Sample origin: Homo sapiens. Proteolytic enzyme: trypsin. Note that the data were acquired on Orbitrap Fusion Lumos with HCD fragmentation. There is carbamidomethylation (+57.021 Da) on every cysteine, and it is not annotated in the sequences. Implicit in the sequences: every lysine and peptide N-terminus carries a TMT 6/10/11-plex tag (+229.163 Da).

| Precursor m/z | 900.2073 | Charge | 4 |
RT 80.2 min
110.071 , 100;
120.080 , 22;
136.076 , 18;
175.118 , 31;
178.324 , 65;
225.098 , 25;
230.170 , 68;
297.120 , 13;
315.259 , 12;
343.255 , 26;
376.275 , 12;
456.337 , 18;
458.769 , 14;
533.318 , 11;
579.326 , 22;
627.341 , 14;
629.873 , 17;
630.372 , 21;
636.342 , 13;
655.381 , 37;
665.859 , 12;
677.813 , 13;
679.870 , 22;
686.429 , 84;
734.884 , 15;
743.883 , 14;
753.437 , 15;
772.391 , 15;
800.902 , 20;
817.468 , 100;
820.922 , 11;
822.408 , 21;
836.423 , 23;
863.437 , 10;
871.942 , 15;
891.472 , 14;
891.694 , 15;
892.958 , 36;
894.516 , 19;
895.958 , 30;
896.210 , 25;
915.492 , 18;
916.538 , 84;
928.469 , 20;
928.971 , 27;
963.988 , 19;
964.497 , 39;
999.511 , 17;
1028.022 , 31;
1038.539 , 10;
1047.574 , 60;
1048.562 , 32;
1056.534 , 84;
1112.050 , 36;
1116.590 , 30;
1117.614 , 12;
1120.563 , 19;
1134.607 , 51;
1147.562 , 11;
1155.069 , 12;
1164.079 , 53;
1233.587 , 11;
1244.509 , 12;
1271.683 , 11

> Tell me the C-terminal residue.
R (arginine).

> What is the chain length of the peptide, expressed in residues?
29 amino acid residues.

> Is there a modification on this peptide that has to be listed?
No reportable modification.

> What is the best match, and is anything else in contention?
LLTEMVMSHSQGGAAAGSSEDLMKELYQR, 99%

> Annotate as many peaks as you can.
110.071 imm(H), 136.076 imm(Y), 175.118 y1, 225.098 SH internal, 230.170 cleaved tag, 315.259 a1, 343.255 b1, 456.337 b2, 533.318 y6^2, 579.326 y4, 627.341 b9-H2O^2, 636.342 b9^2, 655.381 y8^2, 686.429 b4, 734.884 b11-H2O^2, 743.883 b11^2, 772.391 b12^2, 800.902 b13^2, 817.468 b5, 820.922 y11^2, 836.423 b14^2, 863.437 b15-NH3^2, 871.942 b15^2, 892.958 y13^2, 895.958 precursor-NH3^4, 896.210 precursor-NH3^4+i, 916.538 b6, 928.469 y14^2, 928.971 y14^2+i, 963.988 y15^2, 964.497 y15^2+i, 999.511 y16^2, 1028.022 y17^2, 1047.574 b7, 1056.534 y18^2, 1112.050 y19-NH3^2, 1116.590 b8-H2O, 1120.563 y19^2, 1134.607 b8, 1155.069 y20-H2O^2, 1164.079 y20^2, 1271.683 b9

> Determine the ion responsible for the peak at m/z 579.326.
The peak at m/z 579.326 is y4: the last 4 residues (LYQR), charge 1+.

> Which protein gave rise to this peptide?
ADP-ribosylation factor-binding protein GGA1 (GGA1, Q9UJY5), residues 227 to 255.